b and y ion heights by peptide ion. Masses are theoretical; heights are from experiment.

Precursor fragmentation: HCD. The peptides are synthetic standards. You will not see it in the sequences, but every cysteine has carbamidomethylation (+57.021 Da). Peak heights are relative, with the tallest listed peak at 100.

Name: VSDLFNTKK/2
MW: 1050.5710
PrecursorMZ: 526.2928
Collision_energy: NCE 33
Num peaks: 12
147.11 12 y1
187.11 37 b2
275.21 11 y2
302.13 36 b3
375.73 4 y6++
376.26 9 y3
415.22 3 b4
433.24 11 y7++
490.30 17 y4
637.37 36 y5
750.45 23 y6
865.48 100 y7

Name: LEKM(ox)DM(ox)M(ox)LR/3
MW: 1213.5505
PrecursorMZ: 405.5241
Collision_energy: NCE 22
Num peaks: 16
175.12 3 y1
243.13 17 b2
288.20 4 y2
291.64 3 y4++
317.15 3 b5++
390.67 3 b6++
422.67 2 y6++
435.24 6 y3
486.72 90 y7++
518.26 2 b4
551.24 100 y8++
582.27 4 y4
633.29 3 b5
697.30 2 y5
780.33 3 b6
844.34 3 y6

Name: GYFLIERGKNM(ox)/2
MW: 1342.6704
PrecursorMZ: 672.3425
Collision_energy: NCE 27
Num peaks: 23
166.05 29 y1
221.09 34 b2
280.10 33 y2
368.16 100 b3
408.19 3 y3
432.22 10 y7++
465.21 11 y4
481.24 35 b4
488.77 33 y8++
532.80 4 b9++
562.30 82 y9++
589.82 44 b10++
594.33 7 b5
621.31 20 y5
643.83 7 y10++
750.36 68 y6
863.44 91 y7
879.47 12 b7
936.49 4 b8
976.52 59 y8
1064.59 68 b9
1123.59 29 y9
1178.63 16 b10

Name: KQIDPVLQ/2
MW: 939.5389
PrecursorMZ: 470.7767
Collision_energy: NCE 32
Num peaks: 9
147.08 100 y1
257.16 3 b2
260.16 46 y2
370.24 12 b3
456.28 2 y4
485.27 36 b4
582.32 9 b5
681.39 60 b6
794.48 23 b7

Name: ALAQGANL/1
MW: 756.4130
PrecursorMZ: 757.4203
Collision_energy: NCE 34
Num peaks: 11
185.13 100 b2
246.14 30 y2
256.17 44 b3
317.18 6 y3
374.20 11 y4
384.22 44 b4
441.25 29 b5
502.26 25 y5
512.28 19 b6
573.30 12 y6
626.33 8 b7

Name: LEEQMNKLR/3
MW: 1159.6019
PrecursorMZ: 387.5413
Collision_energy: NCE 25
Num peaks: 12
175.12 7 y1
243.13 12 b2
265.67 1 y4++
288.20 8 y2
331.19 3 y5++
395.22 9 y6++
416.30 6 y3
459.74 55 y7++
524.27 100 y8++
530.34 12 y4
661.38 14 y5
789.44 5 y6

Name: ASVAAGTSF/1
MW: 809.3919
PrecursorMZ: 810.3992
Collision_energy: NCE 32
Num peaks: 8
159.08 33 b2
166.09 21 y1
253.12 89 y2
258.14 75 b3
329.18 100 b4
400.22 83 b5
482.22 36 y5
558.29 28 b7

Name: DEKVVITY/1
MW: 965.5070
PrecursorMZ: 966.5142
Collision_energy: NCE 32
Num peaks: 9
245.08 5 b2
283.13 7 y2
373.17 27 b3
472.24 100 b4
571.31 59 b5
684.39 20 b6
722.44 2 y6
785.44 5 b7
851.49 1 y7